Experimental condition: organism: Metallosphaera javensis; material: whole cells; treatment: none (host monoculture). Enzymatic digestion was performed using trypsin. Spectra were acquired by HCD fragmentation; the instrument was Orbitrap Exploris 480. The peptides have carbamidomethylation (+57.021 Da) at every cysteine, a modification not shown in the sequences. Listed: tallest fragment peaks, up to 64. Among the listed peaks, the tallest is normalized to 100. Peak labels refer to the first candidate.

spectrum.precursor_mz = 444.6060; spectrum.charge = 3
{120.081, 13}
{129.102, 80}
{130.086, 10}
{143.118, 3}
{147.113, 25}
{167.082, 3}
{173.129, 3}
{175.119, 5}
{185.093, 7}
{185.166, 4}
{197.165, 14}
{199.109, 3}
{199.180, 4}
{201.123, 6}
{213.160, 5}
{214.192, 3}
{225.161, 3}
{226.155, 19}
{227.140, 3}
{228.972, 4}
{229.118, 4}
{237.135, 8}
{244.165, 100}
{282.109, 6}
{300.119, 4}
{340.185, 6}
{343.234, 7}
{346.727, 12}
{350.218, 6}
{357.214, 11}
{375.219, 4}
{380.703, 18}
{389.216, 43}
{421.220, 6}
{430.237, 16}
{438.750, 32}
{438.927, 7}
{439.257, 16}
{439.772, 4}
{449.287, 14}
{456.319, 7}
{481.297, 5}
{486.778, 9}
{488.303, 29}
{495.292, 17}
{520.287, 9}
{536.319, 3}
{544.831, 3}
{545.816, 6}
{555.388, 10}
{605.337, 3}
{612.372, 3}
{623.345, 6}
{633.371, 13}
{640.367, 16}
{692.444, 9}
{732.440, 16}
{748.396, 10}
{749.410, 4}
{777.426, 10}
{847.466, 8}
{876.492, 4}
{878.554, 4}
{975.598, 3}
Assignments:
y1-H2O	129.102
y1-NH3	130.086
y1	147.113
int(PS-H2O)	167.082
int(PS)	185.093
int(VL-CO)	185.166
int(ID-CO)	201.123
int(VL)	213.160
a2	214.192
b2-NH3	225.161
y2-H2O	226.155
y2-NH3	227.140
int(ID)	229.118
int(VH)	237.135
y2	244.165
int(DPS-H2O)	282.109
int(DPS)	300.119
b3-NH3	340.185
y3	343.234
y6 2+	346.727
int(HVL)	350.218
b3	357.214
b7-NH3 2+	380.703
b7 2+	389.216
int(PSVH)	421.220
b8-NH3 2+	430.237
b8 2+	438.750
parent-NH3 3+	438.927
y8 2+	439.772
int(VHVL)	449.287
y4	456.319
b9-NH3 2+	486.778
y9 2+	488.303
b9 2+	495.292
int(PSVHV)	520.287
b10-NH3 2+	536.319
b10 2+	544.831
y10 2+	545.816
y5	555.388
a6	612.372
b6-NH3	623.345
int(PSVHVL)	633.371
b6	640.367
y6	692.444
b7	777.426
b8	876.492
y8	878.554
y9	975.598
Sequence: KIDPSVHVLVPK (confidence 99%)
PTMs: none
Formula: C62H106N16O16
Theoretical neutral mass: 1330.7973 Da
Precursor mass error: -0.8 ppm
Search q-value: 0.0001
Measured neutral mass: 1330.796 Da